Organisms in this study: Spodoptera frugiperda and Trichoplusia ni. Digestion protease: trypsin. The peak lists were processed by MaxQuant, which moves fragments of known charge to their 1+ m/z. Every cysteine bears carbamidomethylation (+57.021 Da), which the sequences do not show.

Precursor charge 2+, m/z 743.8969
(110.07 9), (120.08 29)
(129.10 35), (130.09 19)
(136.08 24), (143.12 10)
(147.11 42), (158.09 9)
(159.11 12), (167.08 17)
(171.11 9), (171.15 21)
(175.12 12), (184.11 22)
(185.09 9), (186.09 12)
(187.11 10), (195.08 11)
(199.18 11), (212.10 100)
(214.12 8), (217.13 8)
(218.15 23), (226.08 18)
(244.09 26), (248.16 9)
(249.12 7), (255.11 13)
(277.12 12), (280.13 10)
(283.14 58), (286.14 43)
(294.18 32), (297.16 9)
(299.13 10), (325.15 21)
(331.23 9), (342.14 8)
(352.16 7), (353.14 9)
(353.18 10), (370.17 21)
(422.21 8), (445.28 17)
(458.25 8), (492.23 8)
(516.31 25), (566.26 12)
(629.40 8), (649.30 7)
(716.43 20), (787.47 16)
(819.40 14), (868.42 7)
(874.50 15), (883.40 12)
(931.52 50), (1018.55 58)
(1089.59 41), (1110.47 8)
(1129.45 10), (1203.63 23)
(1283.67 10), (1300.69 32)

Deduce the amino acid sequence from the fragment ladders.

The precursor at m/z 743.8969, charge 2+, has a neutral mass of 1485.779 Da.

y fragments, read from the C-terminus, starting with one water and one proton (19.018):
y1 147.11: +128.09 = K
y2 218.15: +71.04 = A
y3 331.23: +113.08 = L/I
y4 445.28: +114.05 = N
y5 516.31: +71.03 = A
y6 629.40: +113.09 = L/I
y7 716.43: +87.03 = S
y8 787.47: +71.04 = A
y9 874.50: +87.03 = S
y10 931.52: +57.02 = G
y11 1018.55: +87.03 = S
y12 1089.59: +71.04 = A
y13 1203.63: +114.04 = N
y14 1300.69: +97.06 = P
Gap between the last y ion and the whole peptide (MH+): 186.10 = maybe W, or S + V; order not shown

Reading, N- to C-terminus: {186.10}PNASGSASLANLAK (unresolved stretches are given as masses). Leu and Ile weigh the same, so both are written L.

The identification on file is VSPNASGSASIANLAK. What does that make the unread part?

- VS: calculated 186.100, observed 186.10
The whole peptide comes to 1485.779 Da, against 1485.779 measured.

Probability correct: 0.99
Peak annotations: y1-H2O (129.10) | y1-NH3 (130.09) | y1 (147.11) | a2 (159.11) | b2 (187.11) | y2 (218.15) | PNA internal (283.14) | SPN internal (299.13) | y3 (331.23) | SPNA internal (370.17) | y4 (445.28) | y5 (516.31) | y6 (629.40) | y7 (716.43) | y8 (787.47) | y9 (874.50) | y10 (931.52) | y11 (1018.55) | y12 (1089.59) | y13 (1203.63) | y14-NH3 (1283.67) | y14 (1300.69)